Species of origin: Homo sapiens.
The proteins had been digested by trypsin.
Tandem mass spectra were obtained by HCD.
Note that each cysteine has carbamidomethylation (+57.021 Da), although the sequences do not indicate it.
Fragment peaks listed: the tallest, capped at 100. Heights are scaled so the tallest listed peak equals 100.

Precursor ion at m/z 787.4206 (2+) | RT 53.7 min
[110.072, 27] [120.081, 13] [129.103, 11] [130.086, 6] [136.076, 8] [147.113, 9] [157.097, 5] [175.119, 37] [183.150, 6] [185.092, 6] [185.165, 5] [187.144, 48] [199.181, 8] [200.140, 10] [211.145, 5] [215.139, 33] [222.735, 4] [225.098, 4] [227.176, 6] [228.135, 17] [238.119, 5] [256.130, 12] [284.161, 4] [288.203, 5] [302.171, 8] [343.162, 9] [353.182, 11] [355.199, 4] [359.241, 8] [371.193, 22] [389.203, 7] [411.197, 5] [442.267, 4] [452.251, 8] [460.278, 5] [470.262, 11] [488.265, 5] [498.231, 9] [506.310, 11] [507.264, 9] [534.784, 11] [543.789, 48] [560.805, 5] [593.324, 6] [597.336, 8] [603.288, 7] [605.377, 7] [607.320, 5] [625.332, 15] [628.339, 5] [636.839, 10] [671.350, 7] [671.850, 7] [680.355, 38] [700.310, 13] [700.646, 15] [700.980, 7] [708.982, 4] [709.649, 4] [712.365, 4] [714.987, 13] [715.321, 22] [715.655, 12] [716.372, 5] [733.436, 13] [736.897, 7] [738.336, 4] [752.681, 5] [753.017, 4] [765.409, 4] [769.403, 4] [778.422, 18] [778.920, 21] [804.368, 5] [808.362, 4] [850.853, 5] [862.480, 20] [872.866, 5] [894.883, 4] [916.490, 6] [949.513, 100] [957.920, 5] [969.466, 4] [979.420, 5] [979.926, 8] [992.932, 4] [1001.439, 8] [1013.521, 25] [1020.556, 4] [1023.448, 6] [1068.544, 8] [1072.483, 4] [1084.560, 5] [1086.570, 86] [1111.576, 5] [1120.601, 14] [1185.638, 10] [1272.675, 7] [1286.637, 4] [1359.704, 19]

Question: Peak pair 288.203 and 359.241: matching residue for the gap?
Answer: The residue mass of alanine (A) is 71.037, which matches the gap of 71.038.

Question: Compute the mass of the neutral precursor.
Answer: 1572.827 Da, found by subtracting 1.00728 from the m/z and multiplying the difference by 2.

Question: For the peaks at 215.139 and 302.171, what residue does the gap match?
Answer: Here the gap is 87.032, a match for serine (S) with its residue mass of 87.032.

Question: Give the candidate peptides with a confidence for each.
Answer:
1. TLSSVHSEQVFALR	99%

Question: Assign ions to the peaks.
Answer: y1 at 175.119, y2 at 288.203, y3 at 359.241, y4 at 506.310, y5 at 605.377, y6 at 733.436, y7 at 862.480, y8 at 949.513, y9 at 1086.570, y9++ at 543.789, y10 at 1185.638, y10++ at 593.324, y11 at 1272.675, y11++ at 636.839, y12 at 1359.704, y12++ at 680.355, y13++ at 736.897, b2 at 215.139, b3 at 302.171, b4 at 389.203, b6 at 625.332, b7 at 712.365, b9 at 969.466, b12 at 1286.637, y9-H2O++ at 534.784, y12-H2O++ at 671.350, b3-H2O at 284.161, b4-H2O at 371.193, b5-H2O at 470.262, b6-H2O at 607.320, a2 at 187.144, a6 at 597.336, precursor-H2O++ at 778.422, int(QV-CO) at 200.140, int(HS) at 225.098, int(QV) at 228.135, int(SSVH) at 411.197, immonium H at 110.072, immonium F at 120.081, y12-H2O++ isotope at 671.850, precursor-H2O++ isotope at 778.920

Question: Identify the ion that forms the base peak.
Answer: That's y8 at m/z 949.513, in other words the last 8 residues (SEQVFALR), charge 1+.

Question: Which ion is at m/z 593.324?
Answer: The signal at m/z 593.324 corresponds to y10++, namely the last 10 residues (VHSEQVFALR), charge 2+.

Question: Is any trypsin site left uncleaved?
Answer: Zero.